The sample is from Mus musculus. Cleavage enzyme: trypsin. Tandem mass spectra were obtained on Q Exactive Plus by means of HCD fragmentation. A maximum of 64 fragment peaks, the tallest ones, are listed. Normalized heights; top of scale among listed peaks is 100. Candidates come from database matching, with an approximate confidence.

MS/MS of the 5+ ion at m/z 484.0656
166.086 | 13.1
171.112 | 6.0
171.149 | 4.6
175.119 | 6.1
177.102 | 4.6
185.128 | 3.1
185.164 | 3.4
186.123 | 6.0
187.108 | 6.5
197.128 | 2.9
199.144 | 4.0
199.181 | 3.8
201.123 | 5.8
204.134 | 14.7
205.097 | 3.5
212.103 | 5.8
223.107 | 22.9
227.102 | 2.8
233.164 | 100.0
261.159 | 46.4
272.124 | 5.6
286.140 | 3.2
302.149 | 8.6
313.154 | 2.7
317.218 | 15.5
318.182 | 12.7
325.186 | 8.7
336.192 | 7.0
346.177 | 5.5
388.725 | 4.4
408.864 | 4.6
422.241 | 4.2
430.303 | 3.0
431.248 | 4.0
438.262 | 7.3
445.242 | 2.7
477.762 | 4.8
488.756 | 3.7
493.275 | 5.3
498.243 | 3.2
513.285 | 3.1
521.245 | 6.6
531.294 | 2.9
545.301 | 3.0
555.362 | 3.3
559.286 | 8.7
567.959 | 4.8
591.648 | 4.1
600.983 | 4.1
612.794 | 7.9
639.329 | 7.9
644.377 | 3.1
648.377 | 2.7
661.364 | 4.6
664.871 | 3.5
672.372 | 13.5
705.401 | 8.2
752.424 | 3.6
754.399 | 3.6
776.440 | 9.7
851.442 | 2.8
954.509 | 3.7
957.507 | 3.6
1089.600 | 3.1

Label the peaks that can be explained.
317.218 y3; 204.134 y2; 639.329 b16 3+; 187.108 y2-NH3; 175.119 b3-H2O 2+; 186.123 y2-H2O; 567.959 b14 3+; 600.983 b15 3+; 488.756 b8 2+; 752.424 b6; 1089.600 b9; 430.303 y4; 545.301 b9 2+; 851.442 b14 2+; 445.242 b7 2+

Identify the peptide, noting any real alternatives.
RPIAQWHSLKPEEEVDALLGK
P(correct): 99%
Could also be: none found

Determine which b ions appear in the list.
b6, b7, b8, b9, b14, b15 and b16.

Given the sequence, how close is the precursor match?
Against the calculated m/z of 484.0655, the error is +0.2 ppm.

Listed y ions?
y2, y3 and y4.